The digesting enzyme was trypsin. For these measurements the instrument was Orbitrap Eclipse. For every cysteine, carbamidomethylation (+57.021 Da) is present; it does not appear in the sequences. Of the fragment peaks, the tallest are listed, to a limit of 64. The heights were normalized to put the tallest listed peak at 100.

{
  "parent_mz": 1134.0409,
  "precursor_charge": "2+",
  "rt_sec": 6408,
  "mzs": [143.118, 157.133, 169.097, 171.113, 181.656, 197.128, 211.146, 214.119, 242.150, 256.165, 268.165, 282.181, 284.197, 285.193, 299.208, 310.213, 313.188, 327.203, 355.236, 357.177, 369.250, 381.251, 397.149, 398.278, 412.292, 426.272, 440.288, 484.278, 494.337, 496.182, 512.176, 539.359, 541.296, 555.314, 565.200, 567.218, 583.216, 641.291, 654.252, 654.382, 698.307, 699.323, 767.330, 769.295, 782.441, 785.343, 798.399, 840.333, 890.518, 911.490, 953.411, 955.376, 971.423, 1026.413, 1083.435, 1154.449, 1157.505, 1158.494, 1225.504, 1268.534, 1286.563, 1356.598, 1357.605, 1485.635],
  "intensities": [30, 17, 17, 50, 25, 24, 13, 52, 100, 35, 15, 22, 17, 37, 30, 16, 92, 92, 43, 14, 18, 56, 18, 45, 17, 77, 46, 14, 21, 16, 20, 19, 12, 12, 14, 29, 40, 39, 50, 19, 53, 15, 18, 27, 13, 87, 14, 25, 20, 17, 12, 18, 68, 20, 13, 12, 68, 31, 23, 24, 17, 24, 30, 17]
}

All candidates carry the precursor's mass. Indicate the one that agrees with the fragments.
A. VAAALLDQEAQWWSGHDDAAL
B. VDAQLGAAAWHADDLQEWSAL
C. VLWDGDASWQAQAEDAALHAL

Selected: A, VAAALLDQEAQWWSGHDDAAL.

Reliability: 0.99
Annotated peaks: 641.291: y6, 698.307: y7, 785.343: y8, 971.423: y9, 1157.505: y10, 1356.598: y12, 1485.635: y13, 171.113: b2, 242.150: b3, 313.188: b4, 426.272: b5, 539.359: b6, 654.382: b7, 782.441: b8, 911.490: b9, 256.165: y3-H2O, 767.330: y8-H2O, 953.411: y9-H2O, 1268.534: y11-NH3, 143.118: a2, 285.193: a4, 398.278: a5, 214.119: int AAA, 327.203: int AAAL, 357.177: int LDQ, 369.250: int AALL, 397.149: int SGHD, 1357.605: y12 iso1